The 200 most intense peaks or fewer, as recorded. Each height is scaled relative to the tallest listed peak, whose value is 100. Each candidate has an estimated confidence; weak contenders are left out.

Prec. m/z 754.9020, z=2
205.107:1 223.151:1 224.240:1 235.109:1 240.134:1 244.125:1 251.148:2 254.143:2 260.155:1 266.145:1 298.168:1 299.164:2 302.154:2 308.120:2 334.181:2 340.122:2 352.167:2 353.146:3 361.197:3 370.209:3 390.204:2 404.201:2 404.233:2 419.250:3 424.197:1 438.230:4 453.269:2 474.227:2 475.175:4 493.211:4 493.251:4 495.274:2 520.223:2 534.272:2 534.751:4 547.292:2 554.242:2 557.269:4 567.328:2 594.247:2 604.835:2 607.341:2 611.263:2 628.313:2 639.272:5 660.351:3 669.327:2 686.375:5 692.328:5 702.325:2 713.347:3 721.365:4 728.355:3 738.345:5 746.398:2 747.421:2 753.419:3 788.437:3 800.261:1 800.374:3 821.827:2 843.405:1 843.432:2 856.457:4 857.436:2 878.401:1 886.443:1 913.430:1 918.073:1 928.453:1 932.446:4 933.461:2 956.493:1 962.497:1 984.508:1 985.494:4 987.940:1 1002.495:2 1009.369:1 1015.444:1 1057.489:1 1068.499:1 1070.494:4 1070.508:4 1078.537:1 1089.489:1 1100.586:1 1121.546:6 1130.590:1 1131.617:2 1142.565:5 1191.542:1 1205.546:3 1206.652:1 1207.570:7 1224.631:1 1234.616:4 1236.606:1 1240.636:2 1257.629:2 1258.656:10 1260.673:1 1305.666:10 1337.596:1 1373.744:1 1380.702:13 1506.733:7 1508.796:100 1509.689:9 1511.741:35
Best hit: not identified
Measured neutral mass: 1507.789 Da

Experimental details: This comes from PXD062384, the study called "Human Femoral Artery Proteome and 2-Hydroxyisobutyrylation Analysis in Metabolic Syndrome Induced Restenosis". Source species: Homo sapiens. Proteins were subjected to digestion with trypsin. Acquisition instrument: timsTOF Pro. Note that fragments of known charge are reported as if singly charged.